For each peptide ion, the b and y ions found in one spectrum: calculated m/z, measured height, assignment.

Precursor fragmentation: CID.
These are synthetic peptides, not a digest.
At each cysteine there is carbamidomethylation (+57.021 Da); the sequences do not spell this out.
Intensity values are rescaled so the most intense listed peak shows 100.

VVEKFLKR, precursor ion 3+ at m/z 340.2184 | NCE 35
- 175.1190 (3) [y1]
- 199.1441 (11) [b2]
- 282.1868 (3) [y4(2+)]
- 303.2139 (2) [y2]
- 328.1867 (2) [b3]
- 346.2343 (8) [y5(2+)]
- 410.7556 (100) [y6(2+)]
- 416.2980 (3) [y3]
- 460.2898 (81) [y7(2+)]
- 563.3664 (4) [y4]

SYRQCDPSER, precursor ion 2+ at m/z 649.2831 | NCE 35
- 407.2037 (2) [b3]
- 488.2463 (100) [y4]
- 603.2733 (2) [y5]
- 605.7671 (1) [y9(2+)]
- 763.3040 (2) [y6]
- 810.3199 (100) [b6]
- 891.3625 (2) [y7]
- 1123.4473 (6) [b9]

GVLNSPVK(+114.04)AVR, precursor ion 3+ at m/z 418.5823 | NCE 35
- 157.0972 (6) [b2]
- 270.1812 (2) [b3]
- 274.1874 (1) [y2]
- 294.1848 (6) [y4(2+)]
- 345.2245 (4) [y3]
- 392.2454 (3) [y6(2+)]
- 435.7614 (4) [y7(2+)]
- 455.2613 (1) [b8(2+)]
- 492.7829 (14) [y8(2+)]
- 540.3140 (4) [b10(2+)]
- 549.3250 (100) [y9(2+)]

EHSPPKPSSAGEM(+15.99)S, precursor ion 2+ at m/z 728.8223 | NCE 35
- 253.0853 (2) [y2]
- 267.1088 (21) [b2]
- 354.1408 (14) [b3]
- 430.7167 (2) [b8(2+)]
- 455.2028 (1) [y9(2+)]
- 474.2327 (1) [b9(2+)]
- 509.7513 (3) [b10(2+)]
- 552.2555 (6) [y11(2+)]
- 595.7715 (5) [y12(2+)]
- 597.2184 (2) [y6]
- 676.3413 (23) [b6]
- 684.2505 (8) [y7]
- 781.3033 (21) [y8]
- 860.4261 (1) [b8]
- 909.3982 (1) [y9]
- 947.4581 (1) [b9]
- 1006.4510 (6) [y10]
- 1018.4952 (5) [b10]
- 1103.5038 (100) [y11]
- 1190.5358 (38) [y12]
- 1204.5593 (5) [b12]

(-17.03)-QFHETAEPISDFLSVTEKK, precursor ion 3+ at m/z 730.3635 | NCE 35
- 275.2078 (8) [y2]
- 396.1666 (21) [b3]
- 402.7449 (3) [y7(2+)]
- 404.2504 (3) [y3]
- 413.6719 (13) [b7(2+)]
- 462.1983 (7) [b8(2+)]
- 476.2791 (8) [y8(2+)]
- 505.2980 (13) [y4]
- 518.7404 (5) [b9(2+)]
- 525.2092 (23) [b4]
- 533.7926 (5) [y9(2+)]
- 562.2563 (4) [b10(2+)]
- 577.3086 (12) [y10(2+)]
- 604.3665 (13) [y5]
- 619.7698 (1) [b11(2+)]
- 626.2569 (16) [b5]
- 633.8506 (1) [y11(2+)]
- 682.3770 (40) [y12(2+)]
- 691.3985 (60) [y6]
- 693.3041 (10) [b12(2+)]
- 697.2940 (21) [b6]
- 746.8983 (4) [y13(2+)]
- 749.8461 (2) [b13(2+)]
- 782.4169 (21) [y14(2+)]
- 793.3621 (3) [b14(2+)]
- 804.4825 (34) [y7]
- 826.3366 (100) [b7]
- 832.9407 (56) [y15(2+)]
- 893.4202 (2) [b16(2+)]
- 897.4620 (41) [y16(2+)]
- 923.3893 (8) [b8]
- 951.5510 (16) [y8]
- 965.9915 (2) [y17(2+)]
- 1021.9889 (1) [b18(2+)]
- 1036.4734 (17) [b9]
- 1066.5779 (16) [y9]
- 1123.5055 (2) [b10]
- 1153.6100 (42) [y10]
- 1238.5323 (23) [b11]
- 1266.6940 (2) [y11]
- 1363.7467 (5) [y12]
- 1385.6008 (9) [b12]
- 1498.6849 (3) [b13]

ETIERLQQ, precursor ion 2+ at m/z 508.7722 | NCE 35
- 147.0764 (49) [y1]
- 231.0975 (10) [b2]
- 275.1350 (59) [y2]
- 315.1663 (5) [b5(2+)]
- 344.1816 (5) [b3]
- 371.7083 (26) [b6(2+)]
- 388.2191 (44) [y3]
- 393.7271 (33) [y6(2+)]
- 435.7376 (28) [b7(2+)]
- 444.2509 (10) [y7(2+)]
- 473.2242 (18) [b4]
- 544.3202 (77) [y4]
- 629.3253 (15) [b5]
- 673.3628 (56) [y5]
- 742.4094 (44) [b6]
- 786.4468 (41) [y6]
- 870.4680 (100) [b7]

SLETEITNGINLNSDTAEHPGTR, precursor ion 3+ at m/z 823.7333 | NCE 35
- 330.1660 (3) [b3]
- 430.2408 (4) [y4]
- 431.2137 (3) [b4]
- 492.2307 (2) [y9(2+)]
- 560.2562 (8) [b5]
- 567.2997 (2) [y5]
- 592.7682 (3) [y11(2+)]
- 649.3102 (3) [y12(2+)]
- 673.3403 (9) [b6]
- 696.3423 (1) [y6]
- 706.3317 (24) [y13(2+)]
- 762.8737 (8) [y14(2+)]
- 767.3795 (3) [y7]
- 774.3880 (6) [b7]
- 791.3844 (31) [y15(2+)]
- 848.4059 (40) [y16(2+)]
- 868.4272 (1) [y8]
- 888.4309 (3) [b8]
- 898.9297 (100) [y17(2+)]
- 945.4524 (2) [b9]
- 955.4717 (73) [y18(2+)]
- 983.4541 (2) [y9]
- 1019.9930 (29) [y19(2+)]
- 1058.5364 (4) [b10]
- 1070.4861 (51) [y10]
- 1135.0382 (31) [y21(2+)]
- 1148.0404 (2) [b22(2+)]

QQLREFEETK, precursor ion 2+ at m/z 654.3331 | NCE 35
- 248.1605 (41) [y2]
- 257.1244 (1) [b2]
- 370.2085 (1) [b3]
- 377.2031 (12) [y3]
- 466.2352 (3) [b7(2+)]
- 506.2457 (7) [y4]
- 526.3096 (7) [b4]
- 530.7565 (2) [b8(2+)]
- 581.2804 (26) [b9(2+)]
- 590.3038 (7) [y9(2+)]
- 782.3567 (6) [y6]
- 802.4206 (9) [b6]
- 931.4632 (35) [b7]
- 938.4578 (5) [y7]
- 1051.5419 (8) [y8]
- 1060.5059 (100) [b8]
- 1161.5535 (30) [b9]
- 1179.6005 (6) [y9]

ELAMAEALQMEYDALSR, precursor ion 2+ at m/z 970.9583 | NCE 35
- 314.1711 (3) [b3]
- 375.2350 (14) [y3]
- 445.2115 (3) [b4]
- 446.2722 (25) [y4]
- 516.2487 (10) [b5]
- 561.2991 (38) [y5]
- 613.2977 (2) [y10(2+)]
- 645.2913 (16) [b6]
- 648.8163 (1) [y11(2+)]
- 713.3376 (5) [y12(2+)]
- 716.3284 (31) [b7]
- 724.3624 (59) [y6]
- 814.3763 (9) [y14(2+)]
- 829.4124 (55) [b8]
- 849.8949 (5) [y15(2+)]
- 853.4050 (66) [y7]
- 906.4370 (6) [y16(2+)]
- 957.4710 (29) [b9]
- 984.4455 (100) [y8]
- 1088.5115 (29) [b10]
- 1112.5040 (90) [y9]
- 1217.5541 (22) [b11]
- 1225.5881 (57) [y10]
- 1296.6252 (42) [y11]
- 1380.6174 (13) [b12]
- 1425.6678 (32) [y12]
- 1495.6443 (7) [b13]
- 1496.7050 (25) [y13]
- 1566.6815 (10) [b14]
- 1627.7455 (4) [y14]
- 1679.7655 (14) [b15]
- 1698.7826 (1) [y15]
- 1766.7976 (4) [b16]

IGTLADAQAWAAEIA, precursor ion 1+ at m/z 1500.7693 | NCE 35
- 642.3457 (3) [b7]
- 770.4043 (5) [b8]
- 841.4414 (18) [b9]
- 859.4308 (2) [y8]
- 930.4680 (2) [y9]
- 1027.5208 (21) [b10]
- 1098.5579 (25) [b11]
- 1169.5950 (20) [b12]
- 1298.6376 (62) [b13]
- 1330.6637 (2) [y13]
- 1387.6852 (2) [y14]
- 1411.7216 (100) [b14]

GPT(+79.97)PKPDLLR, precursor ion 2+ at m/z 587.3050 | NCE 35
- 175.1190 (6) [y1]
- 281.1252 (2) [b5(2+)]
- 288.2030 (2) [y2]
- 336.0955 (29) [b3]
- 371.2345 (3) [y6(2+)]
- 387.1651 (10) [b7(2+)]
- 401.2871 (59) [y3]
- 419.7609 (30) [y7(2+)]
- 433.1483 (1) [b4]
- 443.7072 (2) [b8(2+)]
- 500.2492 (3) [b9(2+)]
- 510.2679 (8) [y8(2+)]
- 516.3140 (13) [y4]
- 558.7943 (20) [y9(2+)]
- 561.2432 (28) [b5]
- 613.3668 (88) [y5]
- 741.4617 (3) [y6]
- 773.3229 (34) [b7]
- 838.5145 (100) [y7]
- 886.4070 (4) [b8]
- 999.4911 (9) [b9]

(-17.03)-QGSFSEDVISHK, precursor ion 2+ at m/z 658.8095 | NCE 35
- 256.0928 (2) [b3]
- 284.1717 (15) [y2]
- 349.6952 (2) [y6(2+)]
- 371.2037 (95) [y3]
- 403.1612 (35) [b4]
- 414.2165 (2) [y7(2+)]
- 457.7325 (30) [y8(2+)]
- 484.2878 (76) [y4]
- 490.1932 (40) [b5]
- 531.2667 (27) [y9(2+)]
- 574.7828 (25) [y10(2+)]
- 583.3562 (67) [y5]
- 585.7567 (2) [b11(2+)]
- 603.2935 (3) [y11(2+)]
- 619.2358 (10) [b6]
- 698.3832 (100) [y6]
- 734.2628 (72) [b7]
- 827.4258 (93) [y7]
- 833.3312 (66) [b8]
- 914.4578 (98) [y8]
- 946.4153 (16) [b9]
- 1033.4473 (3) [b10]
- 1061.5262 (2) [y9]
- 1170.5062 (23) [b11]